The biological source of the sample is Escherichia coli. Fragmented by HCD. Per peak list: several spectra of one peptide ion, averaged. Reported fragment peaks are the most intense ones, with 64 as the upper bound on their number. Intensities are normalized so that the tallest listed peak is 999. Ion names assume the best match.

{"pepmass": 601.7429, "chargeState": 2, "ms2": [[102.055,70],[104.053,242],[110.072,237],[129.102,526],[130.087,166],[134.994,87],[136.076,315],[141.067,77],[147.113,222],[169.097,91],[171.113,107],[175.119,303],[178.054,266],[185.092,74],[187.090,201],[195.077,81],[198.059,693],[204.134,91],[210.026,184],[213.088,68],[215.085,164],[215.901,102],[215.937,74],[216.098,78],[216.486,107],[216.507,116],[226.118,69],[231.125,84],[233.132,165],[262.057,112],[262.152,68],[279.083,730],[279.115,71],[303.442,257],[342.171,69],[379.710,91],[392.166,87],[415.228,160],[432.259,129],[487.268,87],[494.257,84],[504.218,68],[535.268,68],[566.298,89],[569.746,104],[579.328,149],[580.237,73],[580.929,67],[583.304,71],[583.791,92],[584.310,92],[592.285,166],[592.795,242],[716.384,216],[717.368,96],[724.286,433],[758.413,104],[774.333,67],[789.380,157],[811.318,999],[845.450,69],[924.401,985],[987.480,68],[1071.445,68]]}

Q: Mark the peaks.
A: 175.119: y1 +R | 580.237: y4 +MC[Carbamidomethyl]N | 724.286: y6 +GS | 811.318: y7 +S | 924.401: y8 +I | 1071.445: y9 +M[Oxidation] | 279.083: b2 +MM[Oxidation] | 392.166: b3 +I | 215.085: b2-CH4SO | 569.746: prec-CH4SO(2+) | 104.053: imm. M

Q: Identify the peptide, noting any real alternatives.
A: MM[Oxidation]ISGSMC[Carbamidomethyl]NR
ID confidence: good, 90%
Other possibilities: M[Oxidation]MISGSMC[Carbamidomethyl]NR - speculative, 10%
The doubt is over which residue is modified.